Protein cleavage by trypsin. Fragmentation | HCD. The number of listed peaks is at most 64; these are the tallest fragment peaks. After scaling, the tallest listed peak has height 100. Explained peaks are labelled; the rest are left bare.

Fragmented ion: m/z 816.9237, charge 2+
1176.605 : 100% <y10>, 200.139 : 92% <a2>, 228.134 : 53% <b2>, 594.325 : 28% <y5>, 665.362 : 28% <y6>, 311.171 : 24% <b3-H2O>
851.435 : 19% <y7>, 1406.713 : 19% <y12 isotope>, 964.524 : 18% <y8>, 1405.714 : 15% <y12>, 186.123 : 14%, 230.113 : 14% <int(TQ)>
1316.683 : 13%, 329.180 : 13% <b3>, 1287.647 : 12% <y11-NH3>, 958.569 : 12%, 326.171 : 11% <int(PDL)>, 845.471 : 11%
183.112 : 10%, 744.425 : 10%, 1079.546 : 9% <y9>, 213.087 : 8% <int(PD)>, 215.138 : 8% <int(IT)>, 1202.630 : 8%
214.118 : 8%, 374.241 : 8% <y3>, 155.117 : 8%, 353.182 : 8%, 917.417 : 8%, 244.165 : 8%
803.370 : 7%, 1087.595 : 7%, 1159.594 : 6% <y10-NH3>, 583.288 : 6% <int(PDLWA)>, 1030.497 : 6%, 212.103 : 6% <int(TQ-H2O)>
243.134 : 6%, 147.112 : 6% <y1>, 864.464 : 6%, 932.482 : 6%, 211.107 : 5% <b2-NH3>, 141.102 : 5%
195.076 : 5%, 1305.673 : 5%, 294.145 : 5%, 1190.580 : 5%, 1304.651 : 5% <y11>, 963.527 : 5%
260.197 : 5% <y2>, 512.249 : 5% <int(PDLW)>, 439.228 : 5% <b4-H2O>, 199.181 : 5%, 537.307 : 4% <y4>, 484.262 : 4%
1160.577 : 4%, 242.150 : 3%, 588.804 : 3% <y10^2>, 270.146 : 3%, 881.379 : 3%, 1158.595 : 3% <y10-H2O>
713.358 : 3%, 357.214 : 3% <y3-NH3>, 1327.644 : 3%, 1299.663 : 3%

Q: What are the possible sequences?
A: NITQPDLWAGYNLK (prob. 0.99)

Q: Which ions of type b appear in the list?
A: b2 and b3.